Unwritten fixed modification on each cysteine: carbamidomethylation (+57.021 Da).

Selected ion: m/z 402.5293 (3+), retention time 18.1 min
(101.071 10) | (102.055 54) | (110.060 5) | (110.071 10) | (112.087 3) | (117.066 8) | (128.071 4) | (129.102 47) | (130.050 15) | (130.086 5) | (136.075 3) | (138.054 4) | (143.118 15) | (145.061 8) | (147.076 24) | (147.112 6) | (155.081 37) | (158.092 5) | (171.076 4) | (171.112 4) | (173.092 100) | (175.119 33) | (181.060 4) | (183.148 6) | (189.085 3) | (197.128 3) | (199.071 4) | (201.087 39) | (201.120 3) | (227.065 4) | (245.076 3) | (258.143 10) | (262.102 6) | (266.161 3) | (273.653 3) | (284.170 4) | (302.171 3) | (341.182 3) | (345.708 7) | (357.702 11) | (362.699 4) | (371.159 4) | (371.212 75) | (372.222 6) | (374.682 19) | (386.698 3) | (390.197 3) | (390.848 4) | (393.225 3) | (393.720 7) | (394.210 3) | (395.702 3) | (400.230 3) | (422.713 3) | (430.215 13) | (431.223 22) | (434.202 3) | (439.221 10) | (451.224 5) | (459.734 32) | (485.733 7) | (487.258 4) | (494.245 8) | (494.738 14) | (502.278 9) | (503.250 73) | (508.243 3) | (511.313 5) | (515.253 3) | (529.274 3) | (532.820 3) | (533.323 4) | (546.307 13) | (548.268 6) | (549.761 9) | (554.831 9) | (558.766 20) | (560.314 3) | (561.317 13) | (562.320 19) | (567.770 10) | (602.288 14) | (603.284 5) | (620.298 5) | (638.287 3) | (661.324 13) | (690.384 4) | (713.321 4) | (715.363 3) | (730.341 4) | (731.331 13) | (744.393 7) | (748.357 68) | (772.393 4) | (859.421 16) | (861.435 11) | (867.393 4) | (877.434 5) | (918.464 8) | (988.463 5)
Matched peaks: 173.09: a2, 503.25: y9(2+), 748.36: y6, 102.06: E immonium, 201.09: b2, 459.73: y8(2+), 147.08: y1, 431.22: y7(2+), 558.77: y10-18(2+), 374.68: y6(2+), 143.12: GL-28 internal, 130.05: y1-17, 494.74: y9-17(2+), 731.33: y6-17, 661.32: y5, 861.44: y7, 567.77: y10(2+), 101.07: Q immonium, 258.14: SGL internal, 145.06: SG internal, 494.25: y9-18(2+), 117.07: SG-28 internal, 918.46: y8, 262.10: y2, 451.22: y8-17(2+), 988.46: y9-17, 730.34: y6-18, 171.11: GL internal, 487.26: SDRK internal, 273.65: y4(2+), 245.08: y2-17, 422.71: y7-17(2+), 515.25: DRKD internal, 390.20: y3, 112.09: R-17 immonium, 529.27: y4-17, 400.23: DRK internal
Best candidate: AESGLSDRKDQ (very strong)
Modified residues: none
Precursor error: -1.9 ppm
Intensity explained: 55%
Cleavages seen: 10 of 10
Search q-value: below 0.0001
Protein match: Protein THEM6 (Them6, Q80ZW2)
Position in protein: 197-207

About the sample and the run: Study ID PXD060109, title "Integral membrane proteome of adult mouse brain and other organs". This one is from Mus musculus. The sample: genotype: wild type; material: spleen; extract: integral membrane fraction (carbonate-extracted); time: adult. The protein sample was treated with trypsin for digestion.